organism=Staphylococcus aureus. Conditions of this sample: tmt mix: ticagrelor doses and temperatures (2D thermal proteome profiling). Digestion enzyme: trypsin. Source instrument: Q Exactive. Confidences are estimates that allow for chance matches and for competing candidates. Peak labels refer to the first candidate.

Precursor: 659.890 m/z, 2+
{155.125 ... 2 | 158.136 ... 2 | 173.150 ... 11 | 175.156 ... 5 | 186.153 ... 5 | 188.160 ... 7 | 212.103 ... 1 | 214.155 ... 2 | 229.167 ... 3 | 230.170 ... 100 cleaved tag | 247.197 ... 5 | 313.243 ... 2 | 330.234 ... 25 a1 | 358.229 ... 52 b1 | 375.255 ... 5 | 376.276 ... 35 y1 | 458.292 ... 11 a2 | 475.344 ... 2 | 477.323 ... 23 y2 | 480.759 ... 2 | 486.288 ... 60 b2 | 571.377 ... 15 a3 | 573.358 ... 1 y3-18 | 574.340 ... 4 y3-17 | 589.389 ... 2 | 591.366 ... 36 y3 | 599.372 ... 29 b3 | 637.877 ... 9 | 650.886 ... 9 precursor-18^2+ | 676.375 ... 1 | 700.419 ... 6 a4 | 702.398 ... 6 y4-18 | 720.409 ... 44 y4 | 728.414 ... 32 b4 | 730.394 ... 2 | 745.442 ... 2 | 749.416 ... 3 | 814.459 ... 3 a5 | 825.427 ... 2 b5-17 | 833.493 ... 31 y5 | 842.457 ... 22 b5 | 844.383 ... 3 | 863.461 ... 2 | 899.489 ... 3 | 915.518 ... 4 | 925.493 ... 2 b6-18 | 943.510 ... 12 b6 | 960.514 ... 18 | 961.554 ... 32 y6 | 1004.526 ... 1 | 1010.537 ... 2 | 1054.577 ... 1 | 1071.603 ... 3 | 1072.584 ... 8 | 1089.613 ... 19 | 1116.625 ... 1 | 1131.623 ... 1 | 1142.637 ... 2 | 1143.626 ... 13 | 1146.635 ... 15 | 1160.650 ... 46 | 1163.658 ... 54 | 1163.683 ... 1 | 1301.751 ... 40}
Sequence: (+229.16)-QQIENTK(+229.16)
How sure: 99%
Mods: a TMT 6/10/11-plex tag on the N-terminus and a TMT 6/10/11-plex tag on K7
Chemical formula: C51[13C]8H101N13[15N]2O18
Theoretical neutral mass: 1317.7658 Da
Backbone bonds with an ion: 6 of 6
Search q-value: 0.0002
Source protein: UPF0291 protein SAV1341 (SAV1341, P60074)
Residues: 48-54
Order taken from the database: none